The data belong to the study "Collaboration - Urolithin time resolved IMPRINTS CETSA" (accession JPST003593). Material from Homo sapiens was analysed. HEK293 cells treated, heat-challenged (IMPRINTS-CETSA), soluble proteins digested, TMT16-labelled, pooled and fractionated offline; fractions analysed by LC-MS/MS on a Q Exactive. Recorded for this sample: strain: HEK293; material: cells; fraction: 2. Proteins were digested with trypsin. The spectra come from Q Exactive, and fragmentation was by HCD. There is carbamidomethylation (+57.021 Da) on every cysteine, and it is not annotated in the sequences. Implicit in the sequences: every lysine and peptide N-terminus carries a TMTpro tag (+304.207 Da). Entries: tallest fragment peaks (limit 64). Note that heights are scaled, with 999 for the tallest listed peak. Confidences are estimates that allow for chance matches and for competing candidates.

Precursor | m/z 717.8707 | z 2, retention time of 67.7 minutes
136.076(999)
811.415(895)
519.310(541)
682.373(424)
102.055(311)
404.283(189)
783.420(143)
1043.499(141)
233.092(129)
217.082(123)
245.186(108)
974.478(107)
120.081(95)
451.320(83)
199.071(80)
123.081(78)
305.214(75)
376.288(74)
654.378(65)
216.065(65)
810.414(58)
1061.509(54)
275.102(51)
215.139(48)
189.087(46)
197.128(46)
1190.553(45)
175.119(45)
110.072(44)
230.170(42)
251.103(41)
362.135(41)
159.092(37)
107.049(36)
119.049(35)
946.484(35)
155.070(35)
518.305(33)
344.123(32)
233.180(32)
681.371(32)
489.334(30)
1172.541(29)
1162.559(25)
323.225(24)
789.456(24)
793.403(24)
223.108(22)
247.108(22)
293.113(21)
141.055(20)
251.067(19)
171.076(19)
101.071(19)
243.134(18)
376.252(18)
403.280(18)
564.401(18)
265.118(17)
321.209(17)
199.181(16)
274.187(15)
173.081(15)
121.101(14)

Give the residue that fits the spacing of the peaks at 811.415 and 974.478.
The residue mass of tyrosine (Y) is 163.063, which matches the gap of 163.063.

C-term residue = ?
L/I, that is, leucine or isoleucine.

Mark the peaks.
* 245.186 = y2 +LL
* 404.283 = b1 +V
* 519.310 = b2 +D
* 682.373 = b3 +Y
* 811.415 = b4 +E
* 974.478 = b5 +Y
* 1061.509 = b6 +S
* 1190.553 = b7 +E
* 793.403 = b4-H2O
* 1043.499 = b6-H2O
* 1172.541 = b7-H2O
* 376.288 = a1
* 654.378 = a3
* 783.420 = a4
* 946.484 = a5
* 1162.559 = a7
* 189.087 = int. SE-CO
* 199.071 = int. SE-H2O
* 215.139 = int. EL-CO
* 217.082 = int. SE
* 223.108 = int. YS-CO
* 233.092 = int. YS-H2O
* 243.134 = int. EL
* 251.103 = int. YS
* 265.118 = int. YE-CO
* 275.102 = int. YE-H2O
* 293.113 = int. YE
* 102.055 = imm. E
* 136.076 = imm. Y
* 305.214 = tag ion

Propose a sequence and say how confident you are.
VDYEYSELL [99%]